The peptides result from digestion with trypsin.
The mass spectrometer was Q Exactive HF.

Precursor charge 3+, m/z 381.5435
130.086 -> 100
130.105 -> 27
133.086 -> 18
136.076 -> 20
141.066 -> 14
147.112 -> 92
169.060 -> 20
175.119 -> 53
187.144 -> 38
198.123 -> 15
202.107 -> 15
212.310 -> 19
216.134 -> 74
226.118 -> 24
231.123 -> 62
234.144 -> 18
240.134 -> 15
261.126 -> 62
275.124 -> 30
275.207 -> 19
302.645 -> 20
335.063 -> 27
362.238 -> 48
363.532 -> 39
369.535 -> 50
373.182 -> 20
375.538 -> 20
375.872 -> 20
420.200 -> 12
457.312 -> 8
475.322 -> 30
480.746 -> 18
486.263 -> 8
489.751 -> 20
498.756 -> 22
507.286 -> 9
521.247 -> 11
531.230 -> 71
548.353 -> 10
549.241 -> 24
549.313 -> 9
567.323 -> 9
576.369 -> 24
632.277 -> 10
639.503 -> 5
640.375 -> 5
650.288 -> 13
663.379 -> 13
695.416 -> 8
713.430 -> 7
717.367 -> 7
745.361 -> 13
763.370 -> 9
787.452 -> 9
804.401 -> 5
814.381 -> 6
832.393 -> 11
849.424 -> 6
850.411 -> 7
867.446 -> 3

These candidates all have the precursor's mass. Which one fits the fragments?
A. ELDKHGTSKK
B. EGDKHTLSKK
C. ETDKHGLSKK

Answer: B

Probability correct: 99%
Peaks accounted for:
| m/z | ion |
|---|---|
| 147.11 | y1 +K |
| 275.21 | y2 +K |
| 362.24 | y3 +S |
| 475.32 | y4 +L |
| 576.37 | y5 +T |
| 713.43 | y6 +H |
| 507.29 | y9++ +GDK |
| 498.76 | b9++ |
| 130.09 | y1-NH3 |
| 457.31 | y4-H2O |
| 695.42 | y6-H2O |
| 169.06 | b2-H2O |
| 549.24 | b5-H2O |
| 275.12 | b5-H2O++ |
| 650.29 | b6-H2O |
| 763.37 | b7-H2O |
| 850.41 | b8-H2O |
| 489.75 | b9-H2O++ |
| 375.54 | precursor-H2O+++ |
| 375.87 | precursor-H2O+++ isotope |